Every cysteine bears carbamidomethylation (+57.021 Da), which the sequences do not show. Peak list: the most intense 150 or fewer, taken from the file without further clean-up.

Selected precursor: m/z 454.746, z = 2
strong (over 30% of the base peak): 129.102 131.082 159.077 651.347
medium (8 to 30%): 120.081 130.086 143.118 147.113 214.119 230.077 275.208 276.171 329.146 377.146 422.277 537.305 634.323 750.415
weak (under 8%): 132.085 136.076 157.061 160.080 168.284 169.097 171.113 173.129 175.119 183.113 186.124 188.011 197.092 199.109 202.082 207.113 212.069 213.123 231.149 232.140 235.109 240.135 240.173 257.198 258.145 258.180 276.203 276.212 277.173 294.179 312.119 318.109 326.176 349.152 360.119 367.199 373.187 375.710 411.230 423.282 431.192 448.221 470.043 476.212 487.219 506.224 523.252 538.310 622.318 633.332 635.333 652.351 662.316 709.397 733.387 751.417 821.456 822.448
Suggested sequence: SAVNDFKK
Assignment confidence: very high
PTMs: none; Formula: C40H65N11O13; Share of listed intensity explained: 90%; Bond coverage: 7 of 7; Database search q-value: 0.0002; From protein: Sigma-54 dependent transcriptional regulator, putative (TDE_2079, Q73KY8); Residues: 458-465; Organism: Treponema denticola; Neutral mass: 907.477 Da; Residues whose order the peaks leave open: none
Fragment annotation: 131.082 a2, 129.102 y1-H2O, 159.077 b2, 651.347 y5, 329.146 internal VND, 275.208 y2, 750.415 y6, 230.077 internal ND, 276.171 internal FK, 422.277 y3, 143.118 internal AV-CO, 120.081 immonium F, 377.146 internal NDF, 147.113 y1, 130.086 y1-NH3, 537.305 y4, 634.323 y5-NH3, 214.119 internal VN, 652.351 y5 isotope, 257.198 y2-H2O, 751.417 y6 isotope, 171.113 internal AV, 375.710 y6++, 258.145 b3, 132.085 a2 isotope, 476.212 internal VNDF, 202.082 internal ND-CO, 240.135 b3-H2O, 733.387 y6-NH3, 423.282 y3 isotope, 633.332 y5-H2O, 821.456 y7, 487.219 b5, 160.080 b2 isotope, 326.176 y5++, 277.173 internal FK isotope, 186.124 internal VN-CO, 411.230 y7++, 276.212 y2 isotope, 538.310 y4 isotope, 367.199 y6-NH3++, 258.180 y2-NH3

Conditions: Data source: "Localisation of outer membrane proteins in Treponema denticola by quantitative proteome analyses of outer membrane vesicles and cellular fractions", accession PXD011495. Biological source: Treponema denticola ATCC 35405. Recorded for this sample: strain: ATCC 35405. Digestion: trypsin. Mass spectrometer used: Q Exactive.